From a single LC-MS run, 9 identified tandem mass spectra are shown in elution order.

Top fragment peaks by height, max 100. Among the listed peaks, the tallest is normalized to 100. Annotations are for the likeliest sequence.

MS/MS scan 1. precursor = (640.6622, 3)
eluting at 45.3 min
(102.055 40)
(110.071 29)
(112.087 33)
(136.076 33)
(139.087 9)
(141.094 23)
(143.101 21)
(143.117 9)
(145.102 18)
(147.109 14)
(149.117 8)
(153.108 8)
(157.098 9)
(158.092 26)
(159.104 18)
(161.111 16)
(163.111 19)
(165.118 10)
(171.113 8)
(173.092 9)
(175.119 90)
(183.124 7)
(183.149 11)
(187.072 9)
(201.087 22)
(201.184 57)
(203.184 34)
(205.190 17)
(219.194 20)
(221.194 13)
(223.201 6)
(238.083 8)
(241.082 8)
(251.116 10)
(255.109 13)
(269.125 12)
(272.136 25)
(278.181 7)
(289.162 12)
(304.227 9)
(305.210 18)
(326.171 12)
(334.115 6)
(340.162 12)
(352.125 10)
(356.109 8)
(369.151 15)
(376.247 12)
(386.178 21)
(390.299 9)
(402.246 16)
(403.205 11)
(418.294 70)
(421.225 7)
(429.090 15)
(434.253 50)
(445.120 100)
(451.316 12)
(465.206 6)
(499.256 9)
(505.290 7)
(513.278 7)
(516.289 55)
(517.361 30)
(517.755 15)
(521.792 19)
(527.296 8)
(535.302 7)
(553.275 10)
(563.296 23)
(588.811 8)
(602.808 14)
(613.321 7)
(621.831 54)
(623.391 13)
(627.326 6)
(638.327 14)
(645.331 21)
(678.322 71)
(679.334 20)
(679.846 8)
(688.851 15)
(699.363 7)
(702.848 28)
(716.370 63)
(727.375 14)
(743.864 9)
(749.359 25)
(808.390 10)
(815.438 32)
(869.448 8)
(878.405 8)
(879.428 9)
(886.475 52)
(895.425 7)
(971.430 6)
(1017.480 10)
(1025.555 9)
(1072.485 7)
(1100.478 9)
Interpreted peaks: 102.055 (imm(E)) | 112.087 (imm(R-NH3)) | 143.117 (internal-AV-CO) | 158.092 (y(1)-NH3) | 171.113 (internal-AV) | 173.092 (internal-AE-CO) | 175.119 (y(1)) | 187.072 (internal-DA) | 201.087 (internal-AE) | 272.136 (y(2)-NH3) | 289.162 (y(2)) | 305.210 (tag ion) | 386.178 (y(3)-NH3) | 403.205 (y(3)) | 434.253 (b(1)) | 499.256 (y(4)-NH3) | 513.278 (y(9)-NH3++) | 516.289 (y(4)) | 517.755 (b(6)++) | 521.792 (y(9)++) | 535.302 (a(2)) | 553.275 (b(7)++) | 563.296 (b(2)) | 602.808 (b(8)++) | 613.321 (y(11)-NH3++) | 621.831 (y(11)++) | 627.326 (y(5)-H2O) | 638.327 (b(9)++) | 645.331 (y(5)) | 678.322 (b(3)) | 679.334 (b(3) isotope) | 702.848 (b(10)++) | 716.370 (y(6)) | 743.864 (y(13)++) | 749.359 (b(4)) | 815.438 (y(7)) | 869.448 (y(8)-NH3) | 878.405 (b(5)) | 886.475 (y(8)) | 1017.480 (b(6)-NH3) | 1025.555 (y(9)-NH3)
First choice: [iTRAQ8plex]-EEDAERAVAELNNR (confidence 0.99)
Monoisotopic mass: 1918.9651 Da | Error: -0.2 ppm | From protein: Splicing factor U2AF 26 kDa subunit (U2af1l4, Q7TP17) | Order not fixed by the main ion series: none

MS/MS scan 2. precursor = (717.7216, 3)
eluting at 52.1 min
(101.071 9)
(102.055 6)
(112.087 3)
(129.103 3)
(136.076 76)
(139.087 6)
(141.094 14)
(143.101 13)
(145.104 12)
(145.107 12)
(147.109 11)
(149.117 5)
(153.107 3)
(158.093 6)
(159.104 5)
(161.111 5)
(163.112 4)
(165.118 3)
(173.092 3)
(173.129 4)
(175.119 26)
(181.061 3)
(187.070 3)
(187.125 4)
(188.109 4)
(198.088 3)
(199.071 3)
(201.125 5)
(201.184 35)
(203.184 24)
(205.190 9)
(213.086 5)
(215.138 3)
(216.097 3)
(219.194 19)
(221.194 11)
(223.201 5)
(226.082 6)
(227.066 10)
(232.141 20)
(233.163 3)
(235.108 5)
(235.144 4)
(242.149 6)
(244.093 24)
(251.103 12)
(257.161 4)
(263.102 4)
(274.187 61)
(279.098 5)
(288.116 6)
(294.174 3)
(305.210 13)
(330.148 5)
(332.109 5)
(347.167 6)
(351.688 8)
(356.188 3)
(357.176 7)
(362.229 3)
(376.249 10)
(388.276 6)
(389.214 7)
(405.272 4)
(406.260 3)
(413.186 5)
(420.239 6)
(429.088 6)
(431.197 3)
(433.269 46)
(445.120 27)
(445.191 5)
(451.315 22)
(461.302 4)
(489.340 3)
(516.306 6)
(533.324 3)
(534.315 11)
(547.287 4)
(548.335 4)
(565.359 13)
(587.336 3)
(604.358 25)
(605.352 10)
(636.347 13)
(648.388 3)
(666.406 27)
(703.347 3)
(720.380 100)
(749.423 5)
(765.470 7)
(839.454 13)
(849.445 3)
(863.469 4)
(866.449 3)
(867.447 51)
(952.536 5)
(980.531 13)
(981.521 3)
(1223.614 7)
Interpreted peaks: 101.071 (imm(Q)) | 136.076 (imm(Y)) | 288.116 (internal-TAD) | 305.210 (tag ion) | 357.176 (internal-LQD) | 389.214 (internal-FLQ) | 405.272 (a(1)) | 433.269 (b(1)) | 451.315 (y(1)) | 516.306 (b(2)-H2O) | 534.315 (b(2)) | 548.335 (y(2)-NH3) | 565.359 (y(2)) | 587.336 (b(3)-H2O) | 605.352 (b(3)) | 648.388 (y(3)-H2O) | 666.406 (y(3)) | 703.347 (b(4)-NH3) | 720.380 (b(4)) | 765.470 (y(4)) | 839.454 (a(5)) | 867.447 (b(5)) | 952.536 (a(6)) | 980.531 (b(6)) | 981.521 (b(6) isotope) | 1223.614 (b(8))
First choice: [iTRAQ8plex]-QTADFLQDYVTNK[iTRAQ8plex] (confidence 0.99)
Monoisotopic mass: 2150.1469 Da | Error: -1.8 ppm | From protein: A kinase (PRKA) anchor protein 8-like (Akap8l, A0A9K3Y6N0) | Order not fixed by the main ion series: Q7-D8

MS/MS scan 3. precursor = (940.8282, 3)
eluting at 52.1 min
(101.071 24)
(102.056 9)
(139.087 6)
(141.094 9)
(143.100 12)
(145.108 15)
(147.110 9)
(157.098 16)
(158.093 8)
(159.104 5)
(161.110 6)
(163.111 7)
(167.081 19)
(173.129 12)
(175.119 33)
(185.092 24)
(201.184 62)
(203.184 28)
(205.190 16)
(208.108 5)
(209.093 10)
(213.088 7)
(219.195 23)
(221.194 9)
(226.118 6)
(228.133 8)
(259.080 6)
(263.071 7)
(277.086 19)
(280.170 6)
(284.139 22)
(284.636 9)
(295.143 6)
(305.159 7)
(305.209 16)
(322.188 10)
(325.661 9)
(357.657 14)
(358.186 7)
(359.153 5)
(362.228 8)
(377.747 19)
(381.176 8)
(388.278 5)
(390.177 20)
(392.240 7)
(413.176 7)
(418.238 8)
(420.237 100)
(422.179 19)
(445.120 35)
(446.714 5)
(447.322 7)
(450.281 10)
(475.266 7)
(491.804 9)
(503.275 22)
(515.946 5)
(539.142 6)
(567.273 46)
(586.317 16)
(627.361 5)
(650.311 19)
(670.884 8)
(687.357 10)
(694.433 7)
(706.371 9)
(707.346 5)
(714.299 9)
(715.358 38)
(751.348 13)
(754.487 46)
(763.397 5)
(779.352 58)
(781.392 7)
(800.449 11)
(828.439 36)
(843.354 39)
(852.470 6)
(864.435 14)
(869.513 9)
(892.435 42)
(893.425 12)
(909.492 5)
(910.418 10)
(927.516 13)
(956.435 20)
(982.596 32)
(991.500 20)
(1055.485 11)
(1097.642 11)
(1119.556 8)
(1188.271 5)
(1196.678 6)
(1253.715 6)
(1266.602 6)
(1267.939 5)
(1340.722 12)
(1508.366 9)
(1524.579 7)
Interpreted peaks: 101.071 (imm(Q)) | 102.056 (imm(E)) | 158.093 (y(1)-NH3) | 175.119 (y(1)) | 305.159 (y(2)-NH3) | 305.209 (tag ion) | 322.188 (y(2)) | 359.153 (internal-SGVD) | 377.747 (y(3)++) | 392.240 (a(1)) | 420.237 (b(1)) | 491.804 (y(5)++) | 503.275 (b(2)-CH4SO) | 567.273 (b(2)) | 627.361 (y(8)++) | 650.311 (b(3)-CH4SO) | 670.884 (y(9)++) | 714.299 (b(3)) | 754.487 (y(3)) | 779.352 (b(4)-CH4SO) | 843.354 (b(4)) | 852.470 (y(4)-NH3) | 869.513 (y(4)) | 892.435 (b(5)-CH4SO) | 893.425 (b(5)-CH4SO isotope) | 956.435 (b(5)) | 982.596 (y(5)) | 991.500 (b(6)-CH4SO) | 1055.485 (b(6)) | 1097.642 (y(6)) | 1119.556 (b(7)-CH4SO) | 1196.678 (y(7)) | 1253.715 (y(8)) | 1340.722 (y(9))
First choice: [iTRAQ8plex]-DM[Oxidation]M[Oxidation]ELVQPSISGVDLDK[iTRAQ8plex]FR (confidence 0.99)
Monoisotopic mass: 2819.4659 Da | Error: -1.1 ppm | From protein: Secretagogin (Scgn, Q6R556) | Order not fixed by the main ion series: Q7-I10

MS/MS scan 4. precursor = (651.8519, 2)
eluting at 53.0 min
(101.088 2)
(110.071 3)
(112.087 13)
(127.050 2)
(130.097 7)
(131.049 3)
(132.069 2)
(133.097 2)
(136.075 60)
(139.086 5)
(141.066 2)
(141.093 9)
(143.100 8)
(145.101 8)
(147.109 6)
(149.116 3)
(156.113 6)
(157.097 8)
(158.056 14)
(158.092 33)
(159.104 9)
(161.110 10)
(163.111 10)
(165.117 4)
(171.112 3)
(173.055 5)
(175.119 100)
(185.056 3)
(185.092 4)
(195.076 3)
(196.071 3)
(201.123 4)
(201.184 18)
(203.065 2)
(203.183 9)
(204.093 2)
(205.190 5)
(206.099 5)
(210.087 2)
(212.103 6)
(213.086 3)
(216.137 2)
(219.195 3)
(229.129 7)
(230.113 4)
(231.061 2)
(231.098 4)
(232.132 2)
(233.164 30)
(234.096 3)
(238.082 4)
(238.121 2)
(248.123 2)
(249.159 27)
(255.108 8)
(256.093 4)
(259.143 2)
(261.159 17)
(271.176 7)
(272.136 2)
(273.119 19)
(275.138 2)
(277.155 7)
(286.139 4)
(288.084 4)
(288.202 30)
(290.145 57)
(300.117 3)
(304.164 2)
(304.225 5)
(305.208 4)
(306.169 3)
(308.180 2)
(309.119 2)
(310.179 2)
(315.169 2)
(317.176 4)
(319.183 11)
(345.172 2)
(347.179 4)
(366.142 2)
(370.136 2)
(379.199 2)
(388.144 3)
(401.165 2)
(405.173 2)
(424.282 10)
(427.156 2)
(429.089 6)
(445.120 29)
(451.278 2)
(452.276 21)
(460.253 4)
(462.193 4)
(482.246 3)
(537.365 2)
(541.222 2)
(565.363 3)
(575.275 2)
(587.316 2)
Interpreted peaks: 112.087 (imm(R-NH3)) | 136.075 (imm(Y)) | 158.092 (y(1)-NH3) | 175.119 (y(1)) | 272.136 (y(2)-H2O) | 273.119 (y(2)-NH3) | 286.139 (internal-LGD) | 288.084 (internal-GDD) | 290.145 (y(2)) | 305.208 (tag ion) | 388.144 (y(3)-NH3) | 401.165 (internal-LGDD) | 405.173 (y(3)) | 424.282 (a(1)) | 452.276 (b(1)) | 462.193 (y(4)) | 537.365 (a(2)) | 565.363 (b(2)) | 575.275 (y(5))
First choice: [iTRAQ8plex]-FLYLGDDR (confidence 0.99)
Monoisotopic mass: 1301.6923 Da | Error: -2.3 ppm | From protein: Guanine deaminase (Gda, Q9WTT6) | Order not fixed by the main ion series: none

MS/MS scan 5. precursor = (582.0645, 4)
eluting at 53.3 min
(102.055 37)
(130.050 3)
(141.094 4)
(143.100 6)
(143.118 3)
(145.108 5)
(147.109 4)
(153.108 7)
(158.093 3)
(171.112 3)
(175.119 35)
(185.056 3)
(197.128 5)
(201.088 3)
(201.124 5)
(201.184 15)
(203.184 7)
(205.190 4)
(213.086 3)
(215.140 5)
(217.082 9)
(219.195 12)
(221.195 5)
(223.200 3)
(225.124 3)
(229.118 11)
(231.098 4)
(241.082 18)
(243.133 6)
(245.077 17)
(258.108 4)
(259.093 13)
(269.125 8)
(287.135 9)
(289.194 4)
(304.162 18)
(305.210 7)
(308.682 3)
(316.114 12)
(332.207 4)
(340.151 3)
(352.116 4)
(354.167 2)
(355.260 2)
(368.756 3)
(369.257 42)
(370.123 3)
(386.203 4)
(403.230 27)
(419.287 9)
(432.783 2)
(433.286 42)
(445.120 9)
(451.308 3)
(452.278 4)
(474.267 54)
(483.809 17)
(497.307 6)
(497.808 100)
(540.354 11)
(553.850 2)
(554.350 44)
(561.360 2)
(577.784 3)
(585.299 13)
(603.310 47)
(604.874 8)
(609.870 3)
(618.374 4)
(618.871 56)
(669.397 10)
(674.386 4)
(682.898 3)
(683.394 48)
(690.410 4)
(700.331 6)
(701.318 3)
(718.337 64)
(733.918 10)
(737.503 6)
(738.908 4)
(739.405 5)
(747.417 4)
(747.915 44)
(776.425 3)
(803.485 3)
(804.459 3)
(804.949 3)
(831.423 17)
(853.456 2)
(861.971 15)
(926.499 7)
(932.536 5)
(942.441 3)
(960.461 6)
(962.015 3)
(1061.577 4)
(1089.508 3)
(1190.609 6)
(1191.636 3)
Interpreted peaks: 102.055 (imm(E)) | 143.118 (internal-AV-CO) | 158.093 (y(1)-NH3) | 171.112 (internal-AV) | 175.119 (y(1)) | 201.088 (internal-EA) | 201.124 (internal-LD-CO) | 215.140 (internal-EL-CO) | 217.082 (internal-DE-CO) | 225.124 (internal-EL-H2O) | 229.118 (internal-LD) | 231.098 (internal-EE-CO) | 241.082 (internal-EE-H2O) | 243.133 (internal-EL) | 245.077 (internal-DE) | 258.108 (internal-QE) | 259.093 (internal-EE) | 287.135 (y(2)-NH3) | 304.162 (y(2)) | 305.210 (tag ion) | 316.114 (internal-DEA) | 369.257 (b(1)++) | 386.203 (y(3)-NH3) | 403.230 (y(3)) | 433.286 (b(2)++) | 474.267 (y(4)) | 497.808 (b(3)++) | 554.350 (b(4)++) | 585.299 (y(5)-H2O) | 603.310 (y(5)) | 609.870 (b(5)-H2O++) | 618.871 (b(5)++) | 674.386 (b(6)-H2O++) | 683.394 (b(6)++) | 700.331 (y(6)-H2O) | 701.318 (y(6)-NH3) | 718.337 (y(6)) | 737.503 (b(1)) | 738.908 (b(7)-H2O++) | 739.405 (b(7)-NH3++) | 747.915 (b(7)++) | 804.459 (b(8)++) | 804.949 (b(8)++ isotope) | 831.423 (y(7)) | 853.456 (b(9)-NH3++) | 861.971 (b(9)++) | 926.499 (b(10)++) | 942.441 (y(8)-H2O) | 960.461 (y(8)) | 962.015 (b(11)++) | 1089.508 (y(9))
First choice: [iTRAQ8plex]-K[iTRAQ8plex]QELEEELDEAVER (confidence 0.99)
Monoisotopic mass: 2324.2321 Da | Error: -1.4 ppm | From protein: Neuroendocrine convertase 2 (Pcsk2, P28841) | Order not fixed by the main ion series: none

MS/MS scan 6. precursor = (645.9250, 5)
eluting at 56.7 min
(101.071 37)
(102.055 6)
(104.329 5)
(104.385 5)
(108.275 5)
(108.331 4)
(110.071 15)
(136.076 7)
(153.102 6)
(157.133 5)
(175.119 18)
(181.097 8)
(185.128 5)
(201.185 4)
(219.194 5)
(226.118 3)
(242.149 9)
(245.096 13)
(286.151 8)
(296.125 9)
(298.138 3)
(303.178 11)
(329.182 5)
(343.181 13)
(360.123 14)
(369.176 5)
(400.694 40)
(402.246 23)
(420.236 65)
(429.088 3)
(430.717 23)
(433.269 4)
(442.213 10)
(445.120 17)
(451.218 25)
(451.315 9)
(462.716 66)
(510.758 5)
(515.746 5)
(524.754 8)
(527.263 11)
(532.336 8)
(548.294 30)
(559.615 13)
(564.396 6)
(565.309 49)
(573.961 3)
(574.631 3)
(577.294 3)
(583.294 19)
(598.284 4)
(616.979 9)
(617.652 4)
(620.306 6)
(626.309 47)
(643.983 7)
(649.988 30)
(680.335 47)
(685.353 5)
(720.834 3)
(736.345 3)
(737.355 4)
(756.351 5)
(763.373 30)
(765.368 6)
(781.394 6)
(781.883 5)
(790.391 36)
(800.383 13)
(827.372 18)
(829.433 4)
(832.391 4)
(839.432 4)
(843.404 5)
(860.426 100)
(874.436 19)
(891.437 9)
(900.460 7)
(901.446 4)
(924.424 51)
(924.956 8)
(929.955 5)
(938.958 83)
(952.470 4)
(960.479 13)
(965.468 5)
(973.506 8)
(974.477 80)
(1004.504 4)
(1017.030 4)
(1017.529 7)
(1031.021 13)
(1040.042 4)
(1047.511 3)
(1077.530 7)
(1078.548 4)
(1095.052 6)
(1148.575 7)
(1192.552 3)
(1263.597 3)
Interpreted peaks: 101.071 (imm(Q)) | 102.055 (imm(E)) | 110.071 (imm(H)) | 136.076 (imm(Y)) | 157.133 (internal-AL-CO) | 175.119 (y(1)) | 185.128 (internal-AL) | 242.149 (internal-LQ) | 245.096 (internal-PM[Oxidation]) | 286.151 (y(2)-NH3) | 298.138 (internal-PAE) | 303.178 (y(2)) | 343.181 (b(3)++) | 360.123 (internal-PM[Oxidation]D) | 369.176 (internal-PAEA) | 400.694 (b(4)++) | 402.246 (y(3)) | 420.236 (b(1)) | 430.717 (y(7)-CH4SO++) | 442.213 (b(5)-H2O++) | 451.218 (b(5)++) | 462.716 (y(7)++) | 515.746 (b(6)-H2O++) | 524.754 (b(6)++) | 527.263 (b(10)+++) | 548.294 (b(2)) | 559.615 (b(11)+++) | 565.309 (y(4)) | 598.284 (b(7)++) | 626.309 (b(13)+++) | 649.988 (b(14)+++) | 680.335 (y(5)) | 685.353 (b(3)) | 763.373 (y(6)-CH4SO) | 781.394 (b(10)-H2O++) | 781.883 (b(10)-NH3++) | 790.391 (b(10)++) | 800.383 (b(4)) | 827.372 (y(6)) | 860.426 (y(7)-CH4SO) | 874.436 (b(12)++) | 924.424 (y(7)) | 929.955 (b(13)-H2O++) | 938.958 (b(13)++) | 965.468 (b(14)-H2O++) | 973.506 (y(8)-CH4SO) | 974.477 (b(14)++) | 1031.021 (b(15)++) | 1095.052 (b(16)++)
First choice: [iTRAQ8plex]-DQHDTFFLRDPAEALQLPM[Oxidation]DYVQR (confidence 0.99)
Monoisotopic mass: 3224.5868 Da | Error: +0.6 ppm | Order not fixed by the main ion series: L8-D10

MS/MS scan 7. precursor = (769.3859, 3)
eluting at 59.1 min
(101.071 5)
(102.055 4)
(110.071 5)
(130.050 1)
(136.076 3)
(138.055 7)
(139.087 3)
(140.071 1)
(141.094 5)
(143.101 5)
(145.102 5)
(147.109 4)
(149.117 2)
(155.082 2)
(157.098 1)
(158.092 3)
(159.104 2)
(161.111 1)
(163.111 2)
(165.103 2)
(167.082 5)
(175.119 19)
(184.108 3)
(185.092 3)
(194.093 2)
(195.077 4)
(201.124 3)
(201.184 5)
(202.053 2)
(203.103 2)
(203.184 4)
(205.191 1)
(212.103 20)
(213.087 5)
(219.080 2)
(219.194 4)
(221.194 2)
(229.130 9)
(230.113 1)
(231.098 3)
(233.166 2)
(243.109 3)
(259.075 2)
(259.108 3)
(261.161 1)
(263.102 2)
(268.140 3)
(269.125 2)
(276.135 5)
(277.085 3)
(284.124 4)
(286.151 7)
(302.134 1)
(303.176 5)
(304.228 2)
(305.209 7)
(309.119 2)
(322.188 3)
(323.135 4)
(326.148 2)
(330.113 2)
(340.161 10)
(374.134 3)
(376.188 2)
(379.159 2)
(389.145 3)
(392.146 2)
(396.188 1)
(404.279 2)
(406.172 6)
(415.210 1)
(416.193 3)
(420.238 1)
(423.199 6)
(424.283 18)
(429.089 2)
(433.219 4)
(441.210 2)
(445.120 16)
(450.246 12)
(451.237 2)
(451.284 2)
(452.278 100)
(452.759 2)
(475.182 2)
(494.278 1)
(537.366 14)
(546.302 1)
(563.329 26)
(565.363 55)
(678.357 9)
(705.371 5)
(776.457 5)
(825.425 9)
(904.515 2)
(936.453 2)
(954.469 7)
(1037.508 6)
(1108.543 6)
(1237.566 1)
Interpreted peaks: 101.071 (imm(Q)) | 102.055 (imm(E)) | 158.092 (y(1)-NH3) | 175.119 (y(1)) | 184.108 (internal-PN-CO) | 203.103 (internal-TE-CO) | 212.103 (internal-PN) | 213.087 (internal-TE-H2O) | 219.080 (internal-AM[Oxidation]) | 230.113 (internal-QT) | 231.098 (internal-TE) | 233.166 (internal-IF-CO) | 243.109 (internal-NQ) | 259.075 (internal-M[Oxidation]E-H2O) | 261.161 (internal-IF) | 263.102 (internal-FD) | 276.135 (internal-FQ) | 277.085 (internal-M[Oxidation]E) | 284.124 (internal-TEA-H2O) | 286.151 (y(2)-NH3) | 302.134 (internal-TEA) | 303.176 (y(2)) | 305.209 (tag ion) | 340.161 (internal-PNQ) | 374.134 (internal-EFD-H2O) | 376.188 (internal-FDI) | 392.146 (internal-EFD) | 424.283 (a(1)) | 433.219 (y(3)-NH3) | 441.210 (internal-PNQT) | 450.246 (y(3)) | 452.278 (b(1)) | 537.366 (a(2)) | 546.302 (y(4)-NH3) | 563.329 (y(4)) | 565.363 (b(2)) | 678.357 (y(5)) | 776.457 (b(4)) | 825.425 (y(6)) | 904.515 (b(5)) | 936.453 (y(7)-H2O) | 954.469 (y(7)) | 1037.508 (y(8)-CH4SO) | 1108.543 (y(9)-CH4SO)
First choice: [iTRAQ8plex]-FIPNQTEAM[Oxidation]EFDIFQR (confidence 0.99)
Monoisotopic mass: 2305.1356 Da | Error: +0.1 ppm | Order not fixed by the main ion series: P3-N4, T6-M9

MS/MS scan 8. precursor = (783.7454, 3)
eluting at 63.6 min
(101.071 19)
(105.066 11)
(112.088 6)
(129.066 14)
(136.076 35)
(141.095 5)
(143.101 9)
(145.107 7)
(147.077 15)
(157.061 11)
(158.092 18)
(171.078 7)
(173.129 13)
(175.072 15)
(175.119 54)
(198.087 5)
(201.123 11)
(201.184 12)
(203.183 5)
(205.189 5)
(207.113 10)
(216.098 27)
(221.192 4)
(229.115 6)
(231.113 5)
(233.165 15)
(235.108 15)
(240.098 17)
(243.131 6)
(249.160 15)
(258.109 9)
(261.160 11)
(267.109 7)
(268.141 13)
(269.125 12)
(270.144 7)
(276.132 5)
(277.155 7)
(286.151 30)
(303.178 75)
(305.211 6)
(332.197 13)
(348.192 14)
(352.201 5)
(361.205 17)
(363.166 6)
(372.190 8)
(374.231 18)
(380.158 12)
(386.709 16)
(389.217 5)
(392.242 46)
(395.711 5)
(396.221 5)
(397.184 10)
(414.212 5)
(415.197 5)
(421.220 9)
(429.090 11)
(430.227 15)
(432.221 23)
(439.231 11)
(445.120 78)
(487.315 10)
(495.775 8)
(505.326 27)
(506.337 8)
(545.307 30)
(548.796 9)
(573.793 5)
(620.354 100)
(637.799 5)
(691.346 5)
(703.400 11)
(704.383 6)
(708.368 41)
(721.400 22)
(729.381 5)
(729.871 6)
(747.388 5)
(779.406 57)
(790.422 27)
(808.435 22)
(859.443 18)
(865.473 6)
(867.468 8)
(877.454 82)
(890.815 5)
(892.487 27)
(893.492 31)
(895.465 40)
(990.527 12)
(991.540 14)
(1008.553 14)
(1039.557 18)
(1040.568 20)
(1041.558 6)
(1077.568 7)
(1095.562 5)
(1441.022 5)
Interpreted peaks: 101.071 (imm(Q)) | 112.088 (imm(R-NH3)) | 136.076 (imm(Y)) | 147.077 (internal-SS-CO) | 157.061 (internal-SS-H2O) | 158.092 (y(1)-NH3) | 173.129 (internal-SL-CO) | 175.072 (internal-SS) | 175.119 (y(1)) | 198.087 (internal-SQ-H2O) | 201.123 (internal-SL) | 207.113 (internal-AY-CO) | 216.098 (internal-SQ) | 229.115 (internal-LD) | 233.165 (internal-FL-CO) | 235.108 (internal-AY) | 240.098 (internal-EQ-H2O) | 243.131 (internal-IE) | 249.160 (internal-YI-CO) | 258.109 (internal-EQ) | 261.160 (internal-FL) | 276.132 (internal-QF) | 277.155 (internal-YI) | 286.151 (y(2)-NH3) | 303.178 (y(2)) | 305.211 (tag ion) | 332.197 (internal-FLA) | 348.192 (internal-LAY) | 363.166 (internal-SQF) | 389.217 (internal-QFL) | 392.242 (b(1)) | 414.212 (y(3)-H2O) | 415.197 (y(3)-NH3) | 432.221 (y(3)) | 487.315 (b(2)-H2O) | 505.326 (b(2)) | 506.337 (b(2) isotope) | 545.307 (y(4)) | 620.354 (b(3)) | 691.346 (y(5)-NH3) | 703.400 (b(4)-H2O) | 708.368 (y(5)) | 721.400 (b(4)) | 779.406 (y(6)) | 790.422 (b(5)-H2O) | 808.435 (b(5)) | 867.468 (a(6)) | 877.454 (b(6)-H2O) | 892.487 (y(7)) | 895.465 (b(6)) | 990.527 (b(7)-H2O) | 991.540 (b(7)-H2O isotope) | 1008.553 (b(7)) | 1039.557 (y(8)) | 1040.568 (y(8) isotope) | 1041.558 (y(8) 2nd isotope) | 1077.568 (b(8)-H2O)
First choice: [iTRAQ8plex]-SLDTSSLSSQFLAYIEQR (confidence 0.99)
Monoisotopic mass: 2348.2167 Da | Error: -1.0 ppm | Order not fixed by the main ion series: S8-Q10

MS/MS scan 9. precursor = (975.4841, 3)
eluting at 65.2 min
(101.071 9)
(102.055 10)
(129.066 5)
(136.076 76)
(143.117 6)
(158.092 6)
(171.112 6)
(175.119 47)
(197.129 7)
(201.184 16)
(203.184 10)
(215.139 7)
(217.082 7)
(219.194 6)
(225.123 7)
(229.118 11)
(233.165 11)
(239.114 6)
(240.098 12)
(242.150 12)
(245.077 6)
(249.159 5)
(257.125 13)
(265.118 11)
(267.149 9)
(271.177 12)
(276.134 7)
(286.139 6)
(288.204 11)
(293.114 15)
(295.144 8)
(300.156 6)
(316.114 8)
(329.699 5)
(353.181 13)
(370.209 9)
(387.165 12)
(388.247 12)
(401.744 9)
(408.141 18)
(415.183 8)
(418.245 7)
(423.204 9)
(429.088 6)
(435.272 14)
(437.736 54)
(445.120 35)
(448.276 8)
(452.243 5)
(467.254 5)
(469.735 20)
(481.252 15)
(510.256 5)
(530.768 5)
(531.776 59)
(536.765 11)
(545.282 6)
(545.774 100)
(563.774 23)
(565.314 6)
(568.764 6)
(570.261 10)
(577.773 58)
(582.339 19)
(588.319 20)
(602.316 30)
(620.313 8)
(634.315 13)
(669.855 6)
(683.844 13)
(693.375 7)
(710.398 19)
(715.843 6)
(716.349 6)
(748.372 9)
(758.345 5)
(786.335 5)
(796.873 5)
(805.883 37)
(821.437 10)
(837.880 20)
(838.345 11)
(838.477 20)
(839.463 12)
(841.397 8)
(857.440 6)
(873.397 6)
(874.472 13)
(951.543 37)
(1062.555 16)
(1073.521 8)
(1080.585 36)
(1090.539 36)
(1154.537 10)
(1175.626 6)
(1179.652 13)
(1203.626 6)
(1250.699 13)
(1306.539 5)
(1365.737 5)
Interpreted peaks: 101.071 (imm(Q)) | 102.055 (imm(E)) | 136.076 (imm(Y)) | 143.117 (internal-AV-CO) | 158.092 (y(1)-NH3) | 171.112 (internal-AV) | 175.119 (y(1)) | 217.082 (internal-TD) | 229.118 (internal-VE) | 242.150 (internal-LQ) | 245.077 (internal-ED) | 257.125 (internal-QQ) | 265.118 (internal-YE-CO) | 267.149 (internal-FF-CO) | 271.177 (y(2)-NH3) | 276.134 (internal-QF) | 286.139 (internal-DAV) | 288.204 (y(2)) | 293.114 (internal-YE) | 295.144 (internal-FF) | 300.156 (internal-AVE) | 316.114 (internal-EDA) | 353.181 (b(3)-NH3++) | 370.209 (internal-LQQ) | 408.141 (internal-YED) | 415.183 (internal-EDAV) | 418.245 (y(3)-NH3) | 423.204 (internal-QFF) | 435.272 (y(3)) | 452.243 (b(1)) | 469.735 (b(5)++) | 565.314 (y(4)-NH3) | 568.764 (b(7)-H2O++) | 577.773 (b(7)++) | 582.339 (y(4)) | 634.315 (b(8)++) | 693.375 (y(5)-NH3) | 710.398 (y(5)) | 715.843 (b(9)++) | 716.349 (b(9)++ isotope) | 821.437 (y(6)-NH3) | 837.880 (b(11)++) | 873.397 (b(12)++) | 874.472 (b(5)-CH4SO) | 951.543 (y(7)) | 1080.585 (y(8)) | 1090.539 (b(7)-CH4SO) | 1154.537 (b(7)) | 1179.652 (y(9)) | 1203.626 (b(8)-CH4SO) | 1250.699 (y(10)) | 1365.737 (y(11))
First choice: [iTRAQ8plex]-M[Oxidation]NRTDSEIYEDAVELQQFFIR (confidence 0.99)
Monoisotopic mass: 2923.4329 Da | Error: -0.8 ppm | Order not fixed by the main ion series: N2-D5, S6-E7, L15-Q16

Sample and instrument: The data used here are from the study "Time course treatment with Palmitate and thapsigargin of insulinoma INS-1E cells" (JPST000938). The sample originates from Rattus rattus. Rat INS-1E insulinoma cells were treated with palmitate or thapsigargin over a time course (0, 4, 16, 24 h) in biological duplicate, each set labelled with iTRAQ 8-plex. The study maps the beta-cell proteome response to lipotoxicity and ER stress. The sample: material: INS-1E insulinoma cells; strain: INS-1E. Enzyme: trypsin. Acquisition details: instrument LTQ Orbitrap Velos, fragmentation HCD.